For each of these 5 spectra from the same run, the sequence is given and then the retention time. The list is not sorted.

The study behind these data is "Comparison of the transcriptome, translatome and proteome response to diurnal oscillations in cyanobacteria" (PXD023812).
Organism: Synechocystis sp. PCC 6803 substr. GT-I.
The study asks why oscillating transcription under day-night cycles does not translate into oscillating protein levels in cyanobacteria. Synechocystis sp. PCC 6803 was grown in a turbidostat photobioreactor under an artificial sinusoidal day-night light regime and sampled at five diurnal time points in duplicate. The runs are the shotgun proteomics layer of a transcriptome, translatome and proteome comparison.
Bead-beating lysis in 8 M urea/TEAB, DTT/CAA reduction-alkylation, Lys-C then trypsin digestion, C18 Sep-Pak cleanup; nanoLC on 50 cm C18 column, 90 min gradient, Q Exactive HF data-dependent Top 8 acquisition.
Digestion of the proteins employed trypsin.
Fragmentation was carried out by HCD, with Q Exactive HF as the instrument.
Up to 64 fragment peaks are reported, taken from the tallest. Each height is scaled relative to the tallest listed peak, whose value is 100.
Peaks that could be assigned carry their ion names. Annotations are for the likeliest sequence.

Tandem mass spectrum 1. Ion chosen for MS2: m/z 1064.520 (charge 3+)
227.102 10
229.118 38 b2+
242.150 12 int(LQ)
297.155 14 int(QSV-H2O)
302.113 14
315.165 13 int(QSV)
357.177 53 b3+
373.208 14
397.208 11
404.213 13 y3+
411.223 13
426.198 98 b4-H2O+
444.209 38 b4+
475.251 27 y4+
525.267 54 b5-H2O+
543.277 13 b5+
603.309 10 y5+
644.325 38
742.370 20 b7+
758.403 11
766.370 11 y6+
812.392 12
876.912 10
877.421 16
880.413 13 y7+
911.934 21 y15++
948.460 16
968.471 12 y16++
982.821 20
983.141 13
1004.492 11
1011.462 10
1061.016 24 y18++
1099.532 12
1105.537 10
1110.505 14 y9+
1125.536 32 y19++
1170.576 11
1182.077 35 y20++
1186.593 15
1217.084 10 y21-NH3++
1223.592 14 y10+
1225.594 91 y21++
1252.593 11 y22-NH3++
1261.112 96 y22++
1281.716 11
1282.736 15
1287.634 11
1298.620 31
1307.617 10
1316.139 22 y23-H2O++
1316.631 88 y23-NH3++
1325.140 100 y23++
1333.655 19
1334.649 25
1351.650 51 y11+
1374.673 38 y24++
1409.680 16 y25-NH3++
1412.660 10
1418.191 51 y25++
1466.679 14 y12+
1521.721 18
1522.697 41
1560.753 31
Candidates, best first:
1. DLQSVQASLENALAERN(deam)QLTENYQAQEK | probable, 85%
2. DLQSVQASLENALAERNQ(deam)LTENYQAQEK | outside chance, 10%
The site of the modification is ambiguous.
RT (min): 55.4

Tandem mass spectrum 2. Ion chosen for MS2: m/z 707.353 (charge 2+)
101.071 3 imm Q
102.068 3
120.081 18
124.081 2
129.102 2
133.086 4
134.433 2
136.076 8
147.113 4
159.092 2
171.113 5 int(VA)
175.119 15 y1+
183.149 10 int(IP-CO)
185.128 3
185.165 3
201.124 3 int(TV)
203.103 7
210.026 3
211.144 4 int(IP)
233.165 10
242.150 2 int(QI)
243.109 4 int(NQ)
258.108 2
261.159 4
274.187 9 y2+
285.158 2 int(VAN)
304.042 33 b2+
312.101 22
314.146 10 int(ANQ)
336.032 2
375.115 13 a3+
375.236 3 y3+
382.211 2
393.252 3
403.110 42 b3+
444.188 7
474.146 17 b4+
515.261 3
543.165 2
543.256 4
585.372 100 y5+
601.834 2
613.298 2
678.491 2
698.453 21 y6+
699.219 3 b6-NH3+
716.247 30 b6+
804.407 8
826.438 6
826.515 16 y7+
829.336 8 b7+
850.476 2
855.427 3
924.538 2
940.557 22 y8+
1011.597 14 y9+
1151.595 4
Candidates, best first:
1. C(pyrocam)C(cam)VANQIPLTVR | probable, 90%
RT (min): 54.1

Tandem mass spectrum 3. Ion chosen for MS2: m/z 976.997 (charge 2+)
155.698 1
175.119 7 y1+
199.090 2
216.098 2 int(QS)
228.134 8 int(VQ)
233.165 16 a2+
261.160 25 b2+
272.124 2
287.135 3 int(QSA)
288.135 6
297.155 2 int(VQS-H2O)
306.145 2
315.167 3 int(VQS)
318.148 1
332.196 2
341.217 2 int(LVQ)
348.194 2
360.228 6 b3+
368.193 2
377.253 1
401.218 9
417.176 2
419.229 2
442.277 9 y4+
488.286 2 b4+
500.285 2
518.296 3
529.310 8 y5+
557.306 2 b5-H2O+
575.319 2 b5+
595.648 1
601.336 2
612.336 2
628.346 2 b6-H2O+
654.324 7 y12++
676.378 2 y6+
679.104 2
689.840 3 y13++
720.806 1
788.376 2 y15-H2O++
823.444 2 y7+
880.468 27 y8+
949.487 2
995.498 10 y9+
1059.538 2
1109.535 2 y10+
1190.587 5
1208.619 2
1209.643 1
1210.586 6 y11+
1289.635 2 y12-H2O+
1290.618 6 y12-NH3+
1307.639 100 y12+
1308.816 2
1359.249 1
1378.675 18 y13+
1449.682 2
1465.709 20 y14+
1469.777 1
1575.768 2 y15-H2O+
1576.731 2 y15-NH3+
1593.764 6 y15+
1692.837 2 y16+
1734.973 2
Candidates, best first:
1. FLVQSAPTNN(deam)GFFSPAVR | secure, 99%
RT (min): 53.8

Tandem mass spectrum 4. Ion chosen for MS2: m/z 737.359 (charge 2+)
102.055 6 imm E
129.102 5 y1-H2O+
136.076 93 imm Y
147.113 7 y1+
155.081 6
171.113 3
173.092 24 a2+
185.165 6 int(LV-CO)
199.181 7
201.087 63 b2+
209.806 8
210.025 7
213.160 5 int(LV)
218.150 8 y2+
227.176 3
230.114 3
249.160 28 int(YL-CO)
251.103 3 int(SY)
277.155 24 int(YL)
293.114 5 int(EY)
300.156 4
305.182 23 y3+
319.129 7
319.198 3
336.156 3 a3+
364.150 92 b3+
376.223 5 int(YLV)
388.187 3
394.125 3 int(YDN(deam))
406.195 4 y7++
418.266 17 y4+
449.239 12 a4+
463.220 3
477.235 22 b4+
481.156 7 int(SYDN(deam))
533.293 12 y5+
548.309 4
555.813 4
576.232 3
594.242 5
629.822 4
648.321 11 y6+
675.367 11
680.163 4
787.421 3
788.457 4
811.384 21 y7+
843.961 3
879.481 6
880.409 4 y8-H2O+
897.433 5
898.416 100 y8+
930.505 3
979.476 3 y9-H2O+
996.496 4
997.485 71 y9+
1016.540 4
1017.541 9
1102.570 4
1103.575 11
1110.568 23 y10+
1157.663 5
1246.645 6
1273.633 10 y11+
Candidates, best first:
1. AEYLVSYDN(deam)LSAK | secure, 99%
RT (min): 43.5

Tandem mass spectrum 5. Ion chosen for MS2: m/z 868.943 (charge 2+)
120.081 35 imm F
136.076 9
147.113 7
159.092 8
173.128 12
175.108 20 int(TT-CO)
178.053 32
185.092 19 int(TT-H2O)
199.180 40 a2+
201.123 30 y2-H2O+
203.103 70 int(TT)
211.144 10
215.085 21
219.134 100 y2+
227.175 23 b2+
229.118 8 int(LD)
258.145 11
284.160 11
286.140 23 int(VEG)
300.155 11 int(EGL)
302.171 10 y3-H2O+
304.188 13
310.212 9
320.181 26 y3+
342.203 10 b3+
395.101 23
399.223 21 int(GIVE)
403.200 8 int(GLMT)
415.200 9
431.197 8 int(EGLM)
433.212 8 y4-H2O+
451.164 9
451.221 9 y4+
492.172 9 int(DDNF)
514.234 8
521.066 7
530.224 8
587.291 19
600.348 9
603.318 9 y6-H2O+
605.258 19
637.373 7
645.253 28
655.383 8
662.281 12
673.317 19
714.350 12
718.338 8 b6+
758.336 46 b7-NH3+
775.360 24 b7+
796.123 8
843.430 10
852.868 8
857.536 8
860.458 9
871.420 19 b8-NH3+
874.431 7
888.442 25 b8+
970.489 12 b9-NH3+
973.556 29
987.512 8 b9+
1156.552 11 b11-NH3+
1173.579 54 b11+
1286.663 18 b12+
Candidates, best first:
1. ILDDNFGIVEGLMTTV | secure, 99%
RT (min): 81.4